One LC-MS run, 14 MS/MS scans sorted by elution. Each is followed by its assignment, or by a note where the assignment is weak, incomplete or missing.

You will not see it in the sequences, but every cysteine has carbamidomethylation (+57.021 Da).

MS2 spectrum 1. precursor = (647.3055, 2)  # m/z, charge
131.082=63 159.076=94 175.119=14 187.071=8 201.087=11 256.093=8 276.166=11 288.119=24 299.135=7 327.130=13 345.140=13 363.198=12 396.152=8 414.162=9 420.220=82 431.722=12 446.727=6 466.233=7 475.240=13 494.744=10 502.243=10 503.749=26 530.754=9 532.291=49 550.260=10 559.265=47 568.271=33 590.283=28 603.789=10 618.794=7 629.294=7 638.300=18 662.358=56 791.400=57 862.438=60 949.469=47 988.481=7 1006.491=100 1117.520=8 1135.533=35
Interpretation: SAEGSAEK[+114.0429]GSTR (prob. 99%)
Explained intensity: 86% | Backbone bonds with an ion: 11 of 11 | Protein: Vigilin (A0A0F7SKU2) | Location: 1170-1181 | Measured neutral mass: 1292.596 Da
Interpreted peaks:
| m/z | ion |
|---|---|
| 175.119 | y1 |
| 276.166 | y2 |
| 363.198 | y3 |
| 420.220 | y4 |
| 662.358 | y5 |
| 791.400 | y6 |
| 862.438 | y7 |
| 431.722 | y7++ |
| 949.469 | y8 |
| 475.240 | y8++ |
| 1006.491 | y9 |
| 503.749 | y9++ |
| 1135.533 | y10 |
| 568.271 | y10++ |
| 603.789 | y11++ |
| 159.076 | b2 |
| 288.119 | b3 |
| 345.140 | b4 |
| 466.233 | y8-H2O++ |
| 988.481 | y9-H2O |
| 494.744 | y9-H2O++ |
| 1117.520 | y10-H2O |
| 559.265 | y10-H2O++ |
| 327.130 | b4-H2O |
| 414.162 | b5-H2O |
| 131.082 | a2 |
| 638.300 | precursor-H2O++ |
| 187.071 | internal-EG |
| 201.087 | internal-AE |

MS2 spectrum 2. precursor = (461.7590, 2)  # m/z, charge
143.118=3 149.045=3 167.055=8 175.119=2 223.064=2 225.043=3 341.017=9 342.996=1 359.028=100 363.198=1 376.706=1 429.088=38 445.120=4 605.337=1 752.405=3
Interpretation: AVFK[+114.0429]STR (prob. 90%)
Explained intensity: 6% | Backbone bonds with an ion: 4 of 6 | Protein: Glycoside hydrolase, family 16 (A0A0F7SR47) | Location: 117-123 | Measured neutral mass: 921.503 Da
Interpreted peaks:
| m/z | ion |
|---|---|
| 175.119 | y1 |
| 363.198 | y3 |
| 605.337 | y4 |
| 752.405 | y5 |
| 376.706 | y5++ |
| 143.118 | a2 |

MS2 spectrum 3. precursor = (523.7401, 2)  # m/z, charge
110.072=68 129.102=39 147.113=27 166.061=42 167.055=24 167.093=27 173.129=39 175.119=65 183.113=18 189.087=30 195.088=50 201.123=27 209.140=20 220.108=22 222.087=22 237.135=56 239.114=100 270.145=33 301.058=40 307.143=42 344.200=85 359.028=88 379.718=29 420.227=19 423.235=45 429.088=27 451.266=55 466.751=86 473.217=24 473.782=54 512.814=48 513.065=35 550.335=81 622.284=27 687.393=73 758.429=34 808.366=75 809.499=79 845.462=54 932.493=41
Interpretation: THWSDLCK (prob. 99%)
Explained intensity: 23% | Backbone bonds with an ion: 6 of 7 | Protein: Endoplasmic reticulum protein EP58, contains filamin rod domain and KDEL motif (A0A0F7SQT6) | Location: 269-276 | Measured neutral mass: 1045.466 Da
Interpreted peaks:
| m/z | ion |
|---|---|
| 147.113 | y1 |
| 307.143 | y2 |
| 420.227 | y3 |
| 622.284 | y5 |
| 808.366 | y6 |
| 473.217 | y7++ |
| 239.114 | b2 |
| 129.102 | y1-H2O |
| 110.072 | imm. H |
Further peaks fit a co-eluting peptide: LSSAHVYLR/2 at m/z 523.29, with y1 175.119, b2 201.123, y3 451.266, y4 550.335, y5 687.393, y6 758.429, y7 845.462, y8 932.493

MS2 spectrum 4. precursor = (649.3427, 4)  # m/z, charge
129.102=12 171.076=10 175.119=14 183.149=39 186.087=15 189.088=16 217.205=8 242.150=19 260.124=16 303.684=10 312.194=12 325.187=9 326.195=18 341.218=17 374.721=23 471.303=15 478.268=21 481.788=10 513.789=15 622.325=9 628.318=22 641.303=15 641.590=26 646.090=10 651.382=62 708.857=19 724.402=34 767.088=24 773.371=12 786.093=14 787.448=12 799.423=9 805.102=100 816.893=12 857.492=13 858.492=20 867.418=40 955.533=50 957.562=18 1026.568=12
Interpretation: TPKPVQPITSESSTDAPATSQPAKR (prob. 99%)
Explained intensity: 49% | Backbone bonds with an ion: 12 of 24 | Protein: Nucleolar protein 12 (A0A0F7SWC4) | Location: 71-95 | Measured neutral mass: 2593.342 Da
Interpreted peaks:
| m/z | ion |
|---|---|
| 175.119 | y1 |
| 471.303 | y4 |
| 787.448 | y7 |
| 955.533 | y9 |
| 478.268 | y9++ |
| 1026.568 | y10 |
| 513.789 | y10++ |
| 708.857 | y14++ |
| 773.371 | y15++ |
| 816.893 | y16++ |
| 867.418 | y17++ |
| 799.423 | y23+++ |
| 651.382 | b6 |
| 326.195 | b6++ |
| 374.721 | b7++ |
| 481.788 | b9++ |
| 171.076 | internal-TS-H2O |
| 189.088 | internal-TS |
| 260.124 | internal-ATS |
| 312.194 | internal-PIT |
| 325.187 | internal-PVQ |

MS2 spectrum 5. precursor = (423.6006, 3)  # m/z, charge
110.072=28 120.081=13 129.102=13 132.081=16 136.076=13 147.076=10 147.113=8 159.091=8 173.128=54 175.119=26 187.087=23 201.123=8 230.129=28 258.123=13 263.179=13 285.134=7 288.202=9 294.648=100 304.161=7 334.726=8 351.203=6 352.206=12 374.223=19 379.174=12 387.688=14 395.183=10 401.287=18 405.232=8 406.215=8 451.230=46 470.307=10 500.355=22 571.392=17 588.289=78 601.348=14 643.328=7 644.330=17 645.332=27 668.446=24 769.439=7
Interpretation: KK[+114.0429]VMPAVIIR (prob. 80%); K[+114.0429]KVMPAVIIR (prob. 20%)
Protein: 60s ribosomal protein l23 (A0A0F7SES1) | Location: 74-83 | Measured neutral mass: 1267.780 Da
Interpreted peaks (first sequence):
| m/z | ion |
|---|---|
| 175.119 | y1 |
| 288.202 | y2 |
| 401.287 | y3 |
| 500.355 | y4 |
| 571.392 | y5 |
| 668.446 | y6 |
| 334.726 | y6++ |
| 470.307 | b3 |
| 601.348 | b4 |
| 769.439 | b6 |

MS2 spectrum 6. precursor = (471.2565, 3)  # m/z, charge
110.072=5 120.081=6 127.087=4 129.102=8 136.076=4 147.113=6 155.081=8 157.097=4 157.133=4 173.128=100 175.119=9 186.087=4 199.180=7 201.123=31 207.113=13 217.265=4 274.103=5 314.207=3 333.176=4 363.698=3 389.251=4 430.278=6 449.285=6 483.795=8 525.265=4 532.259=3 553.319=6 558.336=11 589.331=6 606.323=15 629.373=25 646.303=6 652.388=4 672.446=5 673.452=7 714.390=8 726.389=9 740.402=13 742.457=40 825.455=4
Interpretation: SIADSLVHAEK[+114.0429]K (prob. 99%)
Explained intensity: 47% | Backbone bonds with an ion: 6 of 11 | Protein: Synaptic vesicle transporter SVOP and related transporters (Major facilitator superfamily) (A0A0F7SQE8) | Location: 305-316 | Measured neutral mass: 1410.748 Da
Interpreted peaks:
| m/z | ion |
|---|---|
| 147.113 | y1 |
| 389.251 | y2 |
| 589.331 | y4 |
| 726.389 | y5 |
| 363.698 | y5++ |
| 825.455 | y6 |
| 606.323 | y10++ |
| 201.123 | b2 |
| 129.102 | y1-H2O |
| 173.128 | a2 |
| 274.103 | internal-ADS |
| 110.072 | imm. H |

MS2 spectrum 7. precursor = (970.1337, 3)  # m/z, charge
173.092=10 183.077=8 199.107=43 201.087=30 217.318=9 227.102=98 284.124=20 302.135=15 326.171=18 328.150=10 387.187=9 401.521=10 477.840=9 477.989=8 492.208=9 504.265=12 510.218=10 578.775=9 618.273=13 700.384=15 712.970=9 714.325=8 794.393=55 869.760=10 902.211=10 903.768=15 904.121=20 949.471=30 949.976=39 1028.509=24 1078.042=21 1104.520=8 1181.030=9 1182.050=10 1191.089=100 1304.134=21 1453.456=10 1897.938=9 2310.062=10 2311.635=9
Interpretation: EATPEPEVSAPVEEDK[+114.0429]KEEPVVEEK (prob. 55%); EATPEPEVSAPVEEDKK[+114.0429]EEPVVEEK (prob. 35%)
Protein: Ran protein binding protein (A0A0F7SEL9) | Location: 199-223 | Measured neutral mass: 2907.379 Da
Interpreted peaks (first sequence):
| m/z | ion |
|---|---|
| 504.265 | y4 |
| 700.384 | y6 |
| 1897.938 | y15 |
| 949.471 | y15++ |
| 1028.509 | y17++ |
| 1078.042 | y18++ |
| 1191.089 | y20++ |
| 1304.134 | y22++ |
| 869.760 | y22+++ |
| 201.087 | b2 |
| 302.135 | b3 |
| 387.187 | y3-H2O |
| 183.077 | b2-H2O |
| 284.124 | b3-H2O |
| 510.218 | b5-H2O |
| 173.092 | a2 |
| 199.107 | internal-TP |
| 227.102 | internal-PE |
| 326.171 | internal-PEV |
| 328.150 | internal-TPE |
| 949.976 | y15++ isotope |

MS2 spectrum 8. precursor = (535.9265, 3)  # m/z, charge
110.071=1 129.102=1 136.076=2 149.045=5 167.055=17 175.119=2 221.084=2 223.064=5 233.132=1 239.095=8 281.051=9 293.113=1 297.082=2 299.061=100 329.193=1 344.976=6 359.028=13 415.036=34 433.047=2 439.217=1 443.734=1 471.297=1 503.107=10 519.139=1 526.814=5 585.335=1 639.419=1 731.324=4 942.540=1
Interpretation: M[+15.9949]IK[+114.0429]CLVYEYEK (prob. 60%)
Measured neutral mass: 1604.758 Da
Interpreted peaks:
| m/z | ion |
|---|---|
| 439.217 | y3 |
| 731.324 | y5 |
| 129.102 | y1-H2O |
| 233.132 | a2 |
| 136.076 | imm. Y |

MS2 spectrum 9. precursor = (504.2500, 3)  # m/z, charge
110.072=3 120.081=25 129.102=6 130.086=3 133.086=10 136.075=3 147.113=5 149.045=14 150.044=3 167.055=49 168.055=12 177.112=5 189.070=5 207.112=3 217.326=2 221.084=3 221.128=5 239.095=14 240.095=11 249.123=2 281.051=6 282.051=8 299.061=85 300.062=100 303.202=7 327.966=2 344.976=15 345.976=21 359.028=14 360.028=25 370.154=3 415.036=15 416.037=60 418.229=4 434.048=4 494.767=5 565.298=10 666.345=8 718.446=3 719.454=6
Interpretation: MTHLTNFTFDGVK (prob. 90%)
Explained intensity: 13% | Backbone bonds with an ion: 6 of 12 | Protein: Translocase of outer mitochondrial membrane complex, subunit TOM40 (A0A0F7SJ14) | Location: 70-82 | Measured neutral mass: 1509.728 Da
Interpreted peaks:
| m/z | ion |
|---|---|
| 147.113 | y1 |
| 303.202 | y3 |
| 418.229 | y4 |
| 565.298 | y5 |
| 666.345 | y6 |
| 370.154 | b3 |
| 129.102 | y1-H2O |
| 130.086 | y1-NH3 |
| 110.072 | imm. H |
| 120.081 | imm. F |

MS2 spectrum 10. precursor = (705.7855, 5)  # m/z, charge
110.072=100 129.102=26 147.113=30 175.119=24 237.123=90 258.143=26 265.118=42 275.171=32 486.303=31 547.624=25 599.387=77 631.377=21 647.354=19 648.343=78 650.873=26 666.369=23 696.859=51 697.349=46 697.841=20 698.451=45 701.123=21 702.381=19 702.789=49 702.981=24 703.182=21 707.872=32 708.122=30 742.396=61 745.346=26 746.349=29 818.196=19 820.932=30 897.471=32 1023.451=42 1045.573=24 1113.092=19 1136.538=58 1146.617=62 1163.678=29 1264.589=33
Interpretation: TRPPIPTSSILHPSISSLPNHNASNAHVLTPLR (prob. 90%)
Explained intensity: 35% | Backbone bonds with an ion: 8 of 32 | Protein: Membrane coat complex Retromer, subunit VPS5/SNX1, Sorting nexins, and related PX domain-containing proteins (A0A0F7SKC6) | Location: 393-425 | Measured neutral mass: 3523.891 Da
Interpreted peaks:
| m/z | ion |
|---|---|
| 175.119 | y1 |
| 486.303 | y4 |
| 599.387 | y5 |
| 698.451 | y6 |
| 820.932 | y15++ |
| 547.624 | y15+++ |
| 1113.092 | y21++ |
| 742.396 | y21+++ |
| 1163.678 | b11 |
| 650.873 | b12++ |
| 897.471 | b26+++ |
| 702.381 | precursor-NH3^5 |
| 110.072 | imm. H |

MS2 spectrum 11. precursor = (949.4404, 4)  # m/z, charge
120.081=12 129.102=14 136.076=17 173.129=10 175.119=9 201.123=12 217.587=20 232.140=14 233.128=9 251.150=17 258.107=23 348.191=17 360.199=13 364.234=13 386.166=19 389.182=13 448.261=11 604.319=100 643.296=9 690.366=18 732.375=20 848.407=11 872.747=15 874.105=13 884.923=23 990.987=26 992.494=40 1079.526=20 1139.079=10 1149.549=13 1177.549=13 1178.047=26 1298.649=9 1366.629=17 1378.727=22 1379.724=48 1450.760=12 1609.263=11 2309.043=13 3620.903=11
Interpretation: AGEQYENNAGDKVDYGFGAISK[+114.0429]GTESPYQPFGAGR (prob. 85%)
Explained intensity: 47% | Backbone bonds with an ion: 11 of 34 | Protein: Cyp51F1 (CYP51, A0A0F6RA04) | Location: 454-488 | Measured neutral mass: 3793.732 Da
Interpreted peaks:
| m/z | ion |
|---|---|
| 175.119 | y1 |
| 232.140 | y2 |
| 360.199 | y4 |
| 604.319 | y6 |
| 732.375 | y7 |
| 992.494 | y9 |
| 1079.526 | y10 |
| 1366.629 | y13 |
| 848.407 | y15++ |
| 258.107 | b3 |
| 386.166 | b4 |
| 173.129 | internal-IS-CO |
| 201.123 | internal-IS |
| 389.182 | internal-PYQ |
| 120.081 | imm. F |
| 136.076 | imm. Y |

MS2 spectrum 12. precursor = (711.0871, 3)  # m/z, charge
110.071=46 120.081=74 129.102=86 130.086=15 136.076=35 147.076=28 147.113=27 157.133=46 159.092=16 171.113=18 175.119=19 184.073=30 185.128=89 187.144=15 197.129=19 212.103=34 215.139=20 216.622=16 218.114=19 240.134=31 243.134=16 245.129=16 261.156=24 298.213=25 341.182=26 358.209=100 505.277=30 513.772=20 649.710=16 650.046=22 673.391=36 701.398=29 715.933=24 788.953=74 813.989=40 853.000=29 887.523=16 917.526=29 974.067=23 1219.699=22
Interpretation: IALEKPLRPPPAFPVFPNK (prob. 99%)
Explained intensity: 76% | Backbone bonds with an ion: 10 of 18 | Protein: Ribosomal protein S35, mitochondrial (A0A0F7SF63) | Location: 302-320 | Measured neutral mass: 2130.239 Da
Interpreted peaks:
| m/z | ion |
|---|---|
| 147.113 | y1 |
| 261.156 | y2 |
| 358.209 | y3 |
| 505.277 | y4 |
| 701.398 | y6 |
| 788.953 | y14++ |
| 853.000 | y15++ |
| 917.526 | y16++ |
| 974.067 | y17++ |
| 649.710 | y17+++ |
| 673.391 | y18+++ |
| 185.128 | b2 |
| 298.213 | b3 |
| 715.933 | b13++ |
| 813.989 | b15++ |
| 887.523 | b16++ |
| 129.102 | y1-H2O |
| 130.086 | y1-NH3 |
| 341.182 | y3-NH3 |
| 157.133 | a2 |
| 197.129 | internal-PV |
| 212.103 | internal-PN |
| 215.139 | internal-LE-CO |
| 243.134 | internal-LE |
| 245.129 | internal-FP |
| 120.081 | imm. F |
| 650.046 | y17+++ isotope |

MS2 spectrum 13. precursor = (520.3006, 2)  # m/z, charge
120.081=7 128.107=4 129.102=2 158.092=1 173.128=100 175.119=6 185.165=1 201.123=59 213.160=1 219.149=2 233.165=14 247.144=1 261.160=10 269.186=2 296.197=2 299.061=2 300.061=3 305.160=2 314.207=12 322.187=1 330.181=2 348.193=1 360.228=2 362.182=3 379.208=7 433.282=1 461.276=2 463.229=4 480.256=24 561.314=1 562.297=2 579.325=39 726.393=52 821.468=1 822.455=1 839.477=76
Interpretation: TVLFVTGFR (prob. 99%)
Explained intensity: 97% | Backbone bonds with an ion: 7 of 8 | Protein: Rna-binding domain-containing protein (A0A0F7ST19) | Location: 38-46 | Measured neutral mass: 1038.587 Da
Interpreted peaks:
| m/z | ion |
|---|---|
| 175.119 | y1 |
| 322.187 | y2 |
| 379.208 | y3 |
| 480.256 | y4 |
| 579.325 | y5 |
| 726.393 | y6 |
| 839.477 | y7 |
| 201.123 | b2 |
| 314.207 | b3 |
| 461.276 | b4 |
| 158.092 | y1-NH3 |
| 305.160 | y2-NH3 |
| 362.182 | y3-NH3 |
| 463.229 | y4-NH3 |
| 561.314 | y5-H2O |
| 562.297 | y5-NH3 |
| 821.468 | y7-H2O |
| 822.455 | y7-NH3 |
| 296.197 | b3-H2O |
| 173.128 | a2 |
| 433.282 | a4 |
| 185.165 | internal-VL-CO |
| 213.160 | internal-VL |
| 219.149 | internal-FV-CO |
| 233.165 | internal-LF-CO |
| 247.144 | internal-FV |
| 261.160 | internal-LF |
| 330.181 | internal-FVT-H2O |
| 348.193 | internal-FVT |
| 360.228 | internal-VLF |
| 120.081 | imm. F |

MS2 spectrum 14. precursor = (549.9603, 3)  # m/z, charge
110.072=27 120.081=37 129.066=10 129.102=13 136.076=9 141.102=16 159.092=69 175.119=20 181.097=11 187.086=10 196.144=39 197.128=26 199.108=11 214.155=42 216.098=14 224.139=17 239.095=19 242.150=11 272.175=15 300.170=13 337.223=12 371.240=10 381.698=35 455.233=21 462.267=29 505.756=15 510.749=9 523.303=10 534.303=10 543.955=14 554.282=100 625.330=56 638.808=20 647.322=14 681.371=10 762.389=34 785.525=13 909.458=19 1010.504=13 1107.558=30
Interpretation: QILWPTFHYSTVR (prob. 99%)
Explained intensity: 78% | Backbone bonds with an ion: 9 of 12 | Protein: Trehalose-6-phosphate synthase component TPS1 and related subunits (A0A0F7SYJ8) | Location: 381-393 | Measured neutral mass: 1646.859 Da
Interpreted peaks:
| m/z | ion |
|---|---|
| 175.119 | y1 |
| 462.267 | y4 |
| 625.330 | y5 |
| 762.389 | y6 |
| 381.698 | y6++ |
| 909.458 | y7 |
| 455.233 | y7++ |
| 1010.504 | y8 |
| 505.756 | y8++ |
| 1107.558 | y9 |
| 554.282 | y9++ |
| 647.322 | y10++ |
| 242.150 | b2 |
| 638.808 | y10-NH3++ |
| 224.139 | b2-H2O |
| 337.223 | b3-H2O |
| 523.303 | b4-H2O |
| 214.155 | a2 |
| 543.955 | precursor-H2O+++ |
| 181.097 | internal-PT-H2O |
| 199.108 | internal-PT |
| 272.175 | internal-LW-CO |
| 300.170 | internal-LW |
| 110.072 | imm. H |
| 120.081 | imm. F |
| 136.076 | imm. Y |
| 159.092 | imm. W |

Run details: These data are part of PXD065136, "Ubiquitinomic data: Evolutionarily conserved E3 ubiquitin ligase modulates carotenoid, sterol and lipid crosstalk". Derived from Phaffia rhodozyma. Sample details: strain: CBS 6938; genotype: wild type; material: cells; time: 12 h culture; extract: K-ε-GG ubiquitin remnant peptide enrichment. For digestion, trypsin was used. Recorded with HCD fragmentation (instrument: Q Exactive HF-X).